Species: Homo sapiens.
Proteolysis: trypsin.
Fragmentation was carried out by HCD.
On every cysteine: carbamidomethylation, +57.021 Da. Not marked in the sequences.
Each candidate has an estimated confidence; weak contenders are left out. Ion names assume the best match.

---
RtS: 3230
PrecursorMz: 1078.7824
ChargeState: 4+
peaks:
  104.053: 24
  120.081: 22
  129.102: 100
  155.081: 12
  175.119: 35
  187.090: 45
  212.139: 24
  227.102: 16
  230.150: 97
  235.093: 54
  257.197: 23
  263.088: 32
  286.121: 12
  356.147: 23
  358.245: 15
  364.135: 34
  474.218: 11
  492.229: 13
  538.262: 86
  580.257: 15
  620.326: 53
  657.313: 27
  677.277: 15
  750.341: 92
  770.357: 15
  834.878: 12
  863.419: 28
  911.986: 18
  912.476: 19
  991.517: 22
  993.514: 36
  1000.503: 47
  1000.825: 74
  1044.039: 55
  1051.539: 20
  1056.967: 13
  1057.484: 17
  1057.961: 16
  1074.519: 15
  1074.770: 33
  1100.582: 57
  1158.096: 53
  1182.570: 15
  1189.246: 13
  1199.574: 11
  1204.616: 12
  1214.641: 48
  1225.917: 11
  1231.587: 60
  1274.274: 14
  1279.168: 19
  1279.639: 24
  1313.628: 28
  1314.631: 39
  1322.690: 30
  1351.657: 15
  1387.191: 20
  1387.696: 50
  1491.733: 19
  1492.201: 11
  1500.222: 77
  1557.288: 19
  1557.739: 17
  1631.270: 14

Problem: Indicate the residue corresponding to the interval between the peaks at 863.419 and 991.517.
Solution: A residue mass of 128.095, that of lysine (K), matches the observed gap of 128.098.

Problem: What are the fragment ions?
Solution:
175.119 → y1 +R
538.262 → y4 +AYE
750.341 → y6 +PD
863.419 → y7 +L
991.517 → y8 +K
1204.616 → y10 +NV
911.986 → y15^2+
993.514 → y16^2+ +Y
1044.039 → y17^2+ +T
1100.582 → y18^2+ +L
1158.096 → y19^2+ +D
1214.641 → y20^2+ +L
1279.168 → y21^2+ +E
1322.690 → y22^2+ +S
1387.191 → y23^2+ +E
1500.222 → y25^2+ +PE
1000.503 → y25^3+
1557.288 → y26^2+ +N
1231.587 → y31^3+
1274.274 → y32^3+ +K
263.088 → b2 +MM
364.135 → b3 +T
492.229 → b4 +K
620.326 → b5 +K
1199.574 → b10
1313.628 → b11 +N
657.313 → b11^2+
770.357 → b13^2+ +PE
834.878 → b14^2+ +E
1056.967 → b18^2+
1491.733 → y25-NH3^2+
474.218 → b4-H2O
1182.570 → b10-NH3
235.093 → a2
1074.519 → parent-NH3^4+
155.081 → internal PG
212.139 → internal TK-H2O
227.102 → internal PE
230.150 → internal TK
257.197 → internal KK
286.121 → internal PGM
356.147 → internal PEE
358.245 → internal TKK
580.257 → internal PGMFF
104.053 → immonium M
120.081 → immonium F
1074.770 → parent-NH3^4+ M+1
1314.631 → b11 M+1
1387.696 → y23^2+ M+1

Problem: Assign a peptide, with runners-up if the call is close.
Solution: MMTKKPGMFFNPEESELDLTYGNRYKNVKLPDAYER
Conf.: very strong, 99%

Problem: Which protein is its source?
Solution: Glucose-6-phosphate 1-dehydrogenase (G6PD, P11413), residues 404 to 439.

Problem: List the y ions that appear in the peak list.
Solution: y1, y4, y6, y7, y8, y10, y15, y16, y17, y18, y19, y20, y21, y22, y23, y25, y26, y31 and y32.